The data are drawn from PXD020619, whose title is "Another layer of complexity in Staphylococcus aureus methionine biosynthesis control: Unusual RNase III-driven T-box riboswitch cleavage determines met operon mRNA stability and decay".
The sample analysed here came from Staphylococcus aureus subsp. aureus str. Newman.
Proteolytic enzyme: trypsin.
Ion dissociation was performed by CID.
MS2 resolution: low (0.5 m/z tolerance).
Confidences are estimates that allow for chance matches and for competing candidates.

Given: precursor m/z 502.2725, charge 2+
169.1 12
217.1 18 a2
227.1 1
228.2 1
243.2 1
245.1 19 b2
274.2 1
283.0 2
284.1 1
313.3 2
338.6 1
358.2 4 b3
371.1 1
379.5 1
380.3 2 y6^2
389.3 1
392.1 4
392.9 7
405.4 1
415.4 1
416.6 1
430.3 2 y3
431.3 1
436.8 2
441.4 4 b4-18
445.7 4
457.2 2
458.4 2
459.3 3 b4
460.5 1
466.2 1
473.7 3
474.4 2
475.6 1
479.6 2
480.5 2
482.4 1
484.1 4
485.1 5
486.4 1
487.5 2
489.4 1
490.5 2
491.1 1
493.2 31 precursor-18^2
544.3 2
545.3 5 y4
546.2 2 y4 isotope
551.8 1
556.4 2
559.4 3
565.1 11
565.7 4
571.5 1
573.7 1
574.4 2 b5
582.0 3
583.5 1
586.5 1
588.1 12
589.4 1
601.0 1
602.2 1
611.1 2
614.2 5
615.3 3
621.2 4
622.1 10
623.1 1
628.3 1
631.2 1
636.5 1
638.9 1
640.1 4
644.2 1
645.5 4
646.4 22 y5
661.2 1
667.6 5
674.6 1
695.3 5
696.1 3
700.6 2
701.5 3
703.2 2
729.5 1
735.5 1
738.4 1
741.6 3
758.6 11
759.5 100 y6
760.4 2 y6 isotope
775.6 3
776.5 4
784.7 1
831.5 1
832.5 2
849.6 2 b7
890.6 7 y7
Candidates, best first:
#1 LMLTDFQK[Label:13C(6)15N(2)] (99%)
Modified residues: a heavy SILAC label on K8 | Mass error: +0.5 ppm | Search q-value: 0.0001 | Organism: Staphylococcus aureus | Measured neutral mass: 1002.530 Da